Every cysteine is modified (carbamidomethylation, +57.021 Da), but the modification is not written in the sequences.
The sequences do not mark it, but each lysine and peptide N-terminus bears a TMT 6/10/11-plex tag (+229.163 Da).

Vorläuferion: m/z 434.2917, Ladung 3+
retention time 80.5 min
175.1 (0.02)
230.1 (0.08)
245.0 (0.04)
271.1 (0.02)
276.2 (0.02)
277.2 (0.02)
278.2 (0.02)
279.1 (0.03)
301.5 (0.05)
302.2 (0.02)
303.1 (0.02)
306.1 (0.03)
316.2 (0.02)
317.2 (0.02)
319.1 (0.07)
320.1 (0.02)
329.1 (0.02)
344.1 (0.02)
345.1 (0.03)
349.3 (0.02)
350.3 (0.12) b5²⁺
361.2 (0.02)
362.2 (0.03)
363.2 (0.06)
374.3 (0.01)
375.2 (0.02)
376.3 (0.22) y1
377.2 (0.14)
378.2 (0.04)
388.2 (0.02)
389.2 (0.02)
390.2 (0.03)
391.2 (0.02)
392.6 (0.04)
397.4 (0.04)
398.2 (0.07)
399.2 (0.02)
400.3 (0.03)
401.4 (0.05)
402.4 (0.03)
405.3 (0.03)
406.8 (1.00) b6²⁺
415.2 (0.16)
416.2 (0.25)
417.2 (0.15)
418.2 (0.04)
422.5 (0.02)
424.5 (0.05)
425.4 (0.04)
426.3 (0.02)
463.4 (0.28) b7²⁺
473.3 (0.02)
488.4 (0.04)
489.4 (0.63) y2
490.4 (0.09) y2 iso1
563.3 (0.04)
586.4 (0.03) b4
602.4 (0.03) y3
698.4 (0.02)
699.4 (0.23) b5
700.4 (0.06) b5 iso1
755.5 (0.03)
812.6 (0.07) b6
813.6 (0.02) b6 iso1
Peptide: PTGTLLLK, weak; else ELNLILK, very weak
Another sequence also explains some of the peaks.

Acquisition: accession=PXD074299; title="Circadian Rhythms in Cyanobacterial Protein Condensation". The specimen is from Synechococcus elongatus PCC 7942 = FACHB-805. Recorded for this sample: strain: PCC 7942; time: dusk; extract: soluble supernatant fraction. The proteins were cleaved with trypsin. The instrument was Orbitrap Fusion Lumos, and the fragmentation method was CID. Fragment m/z values are accurate only to about 0.5.